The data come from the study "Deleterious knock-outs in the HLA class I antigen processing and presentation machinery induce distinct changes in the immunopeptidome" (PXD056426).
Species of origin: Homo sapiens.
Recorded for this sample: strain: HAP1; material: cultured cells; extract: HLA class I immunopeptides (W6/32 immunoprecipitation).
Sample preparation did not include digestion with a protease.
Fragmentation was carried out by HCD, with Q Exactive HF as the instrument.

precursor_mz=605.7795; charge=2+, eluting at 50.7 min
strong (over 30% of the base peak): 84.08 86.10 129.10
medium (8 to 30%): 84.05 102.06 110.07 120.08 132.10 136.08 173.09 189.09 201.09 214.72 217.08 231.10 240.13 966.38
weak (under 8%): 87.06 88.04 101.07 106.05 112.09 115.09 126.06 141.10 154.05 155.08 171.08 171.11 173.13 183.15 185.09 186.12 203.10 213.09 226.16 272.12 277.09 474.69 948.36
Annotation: 84.05 imm E-18, 84.08 imm K-17, 86.10 imm L/I, 102.06 imm E, 132.10 y1, 189.09 a2, 217.08 b2, 474.69 b8-18^2+, 948.36 b8-18, 966.38 b8
Proposed sequence: SEM[+15.9949]EEEKSIL
Confidence: more likely than not, 70%